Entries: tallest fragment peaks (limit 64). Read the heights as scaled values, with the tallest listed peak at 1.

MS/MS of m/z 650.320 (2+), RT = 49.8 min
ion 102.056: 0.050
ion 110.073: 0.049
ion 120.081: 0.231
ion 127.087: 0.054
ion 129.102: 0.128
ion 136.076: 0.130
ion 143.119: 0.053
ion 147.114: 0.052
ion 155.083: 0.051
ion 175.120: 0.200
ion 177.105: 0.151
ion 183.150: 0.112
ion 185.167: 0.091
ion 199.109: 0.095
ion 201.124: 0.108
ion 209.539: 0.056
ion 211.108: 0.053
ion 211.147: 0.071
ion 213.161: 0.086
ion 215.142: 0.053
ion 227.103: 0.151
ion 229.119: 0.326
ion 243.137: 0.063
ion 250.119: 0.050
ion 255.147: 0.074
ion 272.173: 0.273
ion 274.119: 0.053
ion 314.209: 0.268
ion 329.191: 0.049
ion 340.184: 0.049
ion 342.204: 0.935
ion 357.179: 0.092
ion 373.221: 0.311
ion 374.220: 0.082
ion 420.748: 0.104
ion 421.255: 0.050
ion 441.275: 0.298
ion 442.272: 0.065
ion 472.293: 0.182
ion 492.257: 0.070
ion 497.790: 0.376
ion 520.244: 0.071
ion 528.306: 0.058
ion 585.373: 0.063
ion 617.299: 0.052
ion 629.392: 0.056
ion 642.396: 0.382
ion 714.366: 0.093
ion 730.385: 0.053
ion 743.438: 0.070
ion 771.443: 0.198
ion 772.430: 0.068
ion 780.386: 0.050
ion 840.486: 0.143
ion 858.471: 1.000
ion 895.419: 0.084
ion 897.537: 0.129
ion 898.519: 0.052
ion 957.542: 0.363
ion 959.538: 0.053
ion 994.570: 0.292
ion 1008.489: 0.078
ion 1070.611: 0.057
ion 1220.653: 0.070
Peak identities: y1 at 175.120; y6 at 780.386; y8 at 1008.489; b4 at 520.244; b7 at 895.419; b2-H2O at 274.119; a1 at 177.105; Imm-E at 102.056; Imm-F at 120.081
Potential peptides:
1. (cam)-FSIDVFEETR, low, 40%
Measured neutral mass: 1298.625 Da

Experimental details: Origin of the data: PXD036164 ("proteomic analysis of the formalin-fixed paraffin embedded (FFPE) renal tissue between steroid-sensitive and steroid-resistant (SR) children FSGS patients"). The biological source of the sample is Homo sapiens. FFPE sections deparaffinized (xylene, ethanol series), lysed/reduced/alkylated at 99°C, trypsin digested, C18 desalted; EASY-nLC 1200 C18 75 min gradient on Q Exactive HF-X, DDA, HCD. Protease: trypsin. The peptide ions were fragmented by HCD.